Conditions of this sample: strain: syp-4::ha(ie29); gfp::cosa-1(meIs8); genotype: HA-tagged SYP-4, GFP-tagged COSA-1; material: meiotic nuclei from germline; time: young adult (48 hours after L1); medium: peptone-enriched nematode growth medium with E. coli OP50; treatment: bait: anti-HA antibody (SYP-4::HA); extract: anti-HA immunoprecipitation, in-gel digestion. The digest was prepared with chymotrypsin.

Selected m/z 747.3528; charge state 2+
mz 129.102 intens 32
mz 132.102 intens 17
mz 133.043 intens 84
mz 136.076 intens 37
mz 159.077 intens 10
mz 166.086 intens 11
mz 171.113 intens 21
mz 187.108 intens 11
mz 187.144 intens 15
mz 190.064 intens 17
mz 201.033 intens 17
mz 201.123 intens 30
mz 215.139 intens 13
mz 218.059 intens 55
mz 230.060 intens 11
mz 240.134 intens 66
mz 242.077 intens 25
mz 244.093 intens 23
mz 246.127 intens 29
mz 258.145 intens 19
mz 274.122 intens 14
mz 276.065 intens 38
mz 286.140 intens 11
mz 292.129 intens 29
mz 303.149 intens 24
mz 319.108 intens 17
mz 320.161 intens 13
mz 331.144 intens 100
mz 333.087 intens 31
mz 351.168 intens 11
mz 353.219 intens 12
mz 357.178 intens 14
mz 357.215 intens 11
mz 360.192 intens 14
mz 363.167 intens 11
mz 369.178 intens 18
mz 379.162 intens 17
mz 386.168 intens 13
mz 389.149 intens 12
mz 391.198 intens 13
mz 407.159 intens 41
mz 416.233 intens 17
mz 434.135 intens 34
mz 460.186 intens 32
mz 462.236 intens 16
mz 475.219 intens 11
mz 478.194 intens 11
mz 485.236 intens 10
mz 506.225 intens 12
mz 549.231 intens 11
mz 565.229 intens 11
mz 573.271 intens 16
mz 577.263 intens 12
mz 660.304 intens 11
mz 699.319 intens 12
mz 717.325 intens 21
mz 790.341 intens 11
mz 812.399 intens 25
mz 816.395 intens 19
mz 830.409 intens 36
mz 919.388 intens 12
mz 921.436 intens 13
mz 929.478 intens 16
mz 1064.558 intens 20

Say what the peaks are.
y1+ 132.102, y3+ 407.159, y5+ 565.229, y8+ 921.436, b2+ 171.113, b3+ 331.144, b5+ 573.271, b7+ 830.409, b8+ 929.478, y3-H2O+ 389.149, b7-H2O+ 812.399, a3+ 303.149, int(VTG-H2O) 240.134, int(VTG) 258.145, int(TGC[Carbamidomethyl]) 319.108, int(GC[Carbamidomethyl]D) 333.087, int(KEV) 357.215, int(TGC[Carbamidomethyl]D) 434.135, int(GC[Carbamidomethyl]IE) 460.186, imm(C(cam)) 133.043

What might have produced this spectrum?
IGC[Carbamidomethyl]IEKEVTGC[Carbamidomethyl]DL
Match probability: 98%
Other contenders: none

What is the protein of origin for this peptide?
Small ribosomal subunit protein eS1 (rps-3A, P48154), residues 167 to 179.